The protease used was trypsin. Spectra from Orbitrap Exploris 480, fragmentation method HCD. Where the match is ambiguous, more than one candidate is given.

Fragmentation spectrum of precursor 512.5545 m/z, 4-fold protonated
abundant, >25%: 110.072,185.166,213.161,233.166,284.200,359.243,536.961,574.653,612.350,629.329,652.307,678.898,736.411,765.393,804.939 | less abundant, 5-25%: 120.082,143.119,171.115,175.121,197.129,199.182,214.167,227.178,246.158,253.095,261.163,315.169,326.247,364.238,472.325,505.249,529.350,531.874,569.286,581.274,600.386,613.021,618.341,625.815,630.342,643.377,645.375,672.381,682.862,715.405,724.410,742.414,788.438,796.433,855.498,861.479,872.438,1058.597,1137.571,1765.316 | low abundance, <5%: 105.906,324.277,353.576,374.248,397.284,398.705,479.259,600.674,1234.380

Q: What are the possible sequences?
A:
- LVLIHDAARPFVDAGLIAR - 99%

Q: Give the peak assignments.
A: 110.072 is imm. H, 120.082 is imm. F, 143.119 is int. GL-CO, 171.115 is int. GL, 175.121 is y1, 185.166 is a2, 199.182 is int. LI-CO, 213.161 is b2, 227.178 is int. LI, 246.158 is y2, 253.095 is int. HD, 284.200 is int. GLI, 326.247 is b3, 359.243 is y3, 364.238 is int. LIH, 472.325 is y4, 529.350 is y5, 536.961 is y15+++, 574.653 is y16+++, 600.386 is y6, 612.350 is y17+++, 643.377 is y12++, 645.375 is y18+++, 678.898 is y13++, 715.405 is y7, 724.410 is b13++, 736.411 is y14++, 788.438 is b15++, 796.433 is y15-NH3++, 804.939 is y15++, 861.479 is y16++, 1058.597 is y10

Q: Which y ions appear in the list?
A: y1, y2, y3, y4, y5, y6, y7, y10, y12, y13, y14, y15, y16, y17 and y18.

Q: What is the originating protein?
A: Bifunctional enzyme IspD/IspF (ispDF, A0A4P6HM09, Solidesulfovibrio carbinolicus), residues 107 to 125.